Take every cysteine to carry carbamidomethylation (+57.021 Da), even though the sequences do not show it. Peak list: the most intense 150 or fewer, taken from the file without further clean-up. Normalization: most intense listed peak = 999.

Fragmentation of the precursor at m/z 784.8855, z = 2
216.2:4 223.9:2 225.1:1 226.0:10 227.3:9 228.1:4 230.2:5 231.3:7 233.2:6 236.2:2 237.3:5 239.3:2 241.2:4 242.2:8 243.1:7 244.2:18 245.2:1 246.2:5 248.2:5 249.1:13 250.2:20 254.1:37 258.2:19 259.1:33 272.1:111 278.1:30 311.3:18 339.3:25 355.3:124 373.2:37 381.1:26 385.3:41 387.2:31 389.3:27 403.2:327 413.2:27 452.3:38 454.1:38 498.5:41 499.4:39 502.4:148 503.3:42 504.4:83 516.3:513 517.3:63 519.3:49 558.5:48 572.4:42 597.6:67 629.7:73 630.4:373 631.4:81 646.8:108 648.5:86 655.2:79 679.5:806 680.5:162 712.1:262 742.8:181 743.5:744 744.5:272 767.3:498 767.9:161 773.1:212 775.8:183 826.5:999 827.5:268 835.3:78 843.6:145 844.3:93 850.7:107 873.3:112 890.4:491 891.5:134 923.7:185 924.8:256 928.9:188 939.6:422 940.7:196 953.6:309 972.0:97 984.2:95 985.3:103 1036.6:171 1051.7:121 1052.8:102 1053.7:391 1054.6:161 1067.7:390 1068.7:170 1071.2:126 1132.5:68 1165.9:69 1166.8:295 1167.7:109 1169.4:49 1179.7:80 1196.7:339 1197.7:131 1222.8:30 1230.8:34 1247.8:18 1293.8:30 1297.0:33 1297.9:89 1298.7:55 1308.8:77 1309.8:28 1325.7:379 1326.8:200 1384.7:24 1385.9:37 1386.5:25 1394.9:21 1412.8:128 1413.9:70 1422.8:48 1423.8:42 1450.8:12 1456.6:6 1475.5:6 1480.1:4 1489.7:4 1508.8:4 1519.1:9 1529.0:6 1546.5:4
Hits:
  MNNRYFINLAAGGQ (confidence 98%)
PTMs: none; Formula: C68H105N21O20S; Calculated mass: 1567.7565 Da; Matched intensity: 51%; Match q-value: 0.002; Protein: Diacylglycerol kinase (dagK, A6QIC6); Location: 128-141; Taxon: Staphylococcus aureus; Cleavage: one end was not made by the enzyme
Identified fragments: 403.2 -> y(5); 630.4 -> y(7); 743.5 -> y(8); 890.4 -> y(9); 1053.7 -> y(10); 679.5 -> b(5); 826.5 -> b(6); 939.6 -> b(7); 1166.8 -> b(9); 1308.8 -> b(11); 1422.8 -> b(13); 712.1 -> b(13)^2; 385.3 -> y(5)-H2O; 1394.9 -> a(13); 516.3 -> y(6) or b(4); 1036.6 -> b(8)-NH3 or y(10)-NH3; 775.8 -> prec-H2O^2; 631.4 -> y(7) iso1; 680.5 -> b(5) iso1; 744.5 -> y(8) iso1; 827.5 -> b(6) iso1; 891.5 -> y(9) iso1; 940.7 -> b(7) iso1; 1054.6 -> y(10) iso1; 1167.7 -> b(9) iso1; 1309.8 -> b(11) iso1; 1423.8 -> b(13) iso1

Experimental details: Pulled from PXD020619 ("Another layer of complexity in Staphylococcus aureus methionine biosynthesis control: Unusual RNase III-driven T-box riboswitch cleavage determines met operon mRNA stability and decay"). Origin (species): Staphylococcus aureus subsp. aureus str. Newman. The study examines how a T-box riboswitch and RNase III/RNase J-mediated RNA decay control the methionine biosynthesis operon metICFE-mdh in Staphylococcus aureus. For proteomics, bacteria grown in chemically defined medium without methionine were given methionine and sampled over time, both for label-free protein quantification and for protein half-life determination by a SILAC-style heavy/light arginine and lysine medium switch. Conditions of this sample: strain: Newman; material: cells; medium: chemically defined medium without methionine; treatment: methionine addition after methionine deprivation; dose: 10 mM methionine. Proteins were digested with trypsin. Fragment tolerance: 0.5 m/z.